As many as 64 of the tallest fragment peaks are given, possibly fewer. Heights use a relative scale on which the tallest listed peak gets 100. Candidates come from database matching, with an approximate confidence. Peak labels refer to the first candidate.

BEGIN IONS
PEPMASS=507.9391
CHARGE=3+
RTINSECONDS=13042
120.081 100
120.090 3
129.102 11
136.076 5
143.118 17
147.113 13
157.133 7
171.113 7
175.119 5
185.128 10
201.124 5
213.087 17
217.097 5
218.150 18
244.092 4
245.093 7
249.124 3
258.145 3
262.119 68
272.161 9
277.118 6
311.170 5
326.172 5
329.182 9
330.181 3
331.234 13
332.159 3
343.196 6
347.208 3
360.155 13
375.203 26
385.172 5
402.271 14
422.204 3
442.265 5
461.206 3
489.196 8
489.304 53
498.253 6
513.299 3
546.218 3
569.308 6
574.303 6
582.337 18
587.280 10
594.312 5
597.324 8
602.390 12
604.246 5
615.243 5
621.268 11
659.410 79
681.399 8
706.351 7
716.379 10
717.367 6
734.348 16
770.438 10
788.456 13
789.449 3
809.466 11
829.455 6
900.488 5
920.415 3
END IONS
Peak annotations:
120.081,immonium F
129.102,y(1)-H2O+
143.118,internal GL-CO
147.113,y(1)+
157.133,internal AL-CO
171.113,internal GL
185.128,internal AL
201.124,y(2)-NH3+
213.087,internal PD
218.150,y(2)+
245.093,b(2)-NH3+
249.124,internal FE-CO
258.145,internal GLS
262.119,b(2)+
272.161,internal LSA
277.118,internal FE
326.172,internal IPD
329.182,internal GLSA
331.234,y(3)+
343.196,internal SALA
347.208,a(3)+
360.155,internal PDF
375.203,b(3)+
402.271,y(4)+
489.196,internal PDFE
489.304,y(5)+
546.218,internal PDFEG
574.303,y(11)++
587.280,b(5)+
602.390,y(6)+
659.410,y(7)+
706.351,a(6)+
734.348,b(6)+
770.438,y(8)-H2O+
788.456,y(8)+
920.415,b(8)+
Putative peptide: FNIPDFEGLSALAK (prob. 0.99)
Precursor error: +5.2 ppm | Bond coverage: 11 of 13 | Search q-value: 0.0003 | Residues the ladder does not order: F1-N2, P4-D5

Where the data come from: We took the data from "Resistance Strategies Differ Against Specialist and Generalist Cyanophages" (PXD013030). Conditions of this sample: organism: Synechococcus; treatment: cyanophage infection. The protease here was trypsin. The mass spectrometer used was Q Exactive, with HCD as the fragmentation method.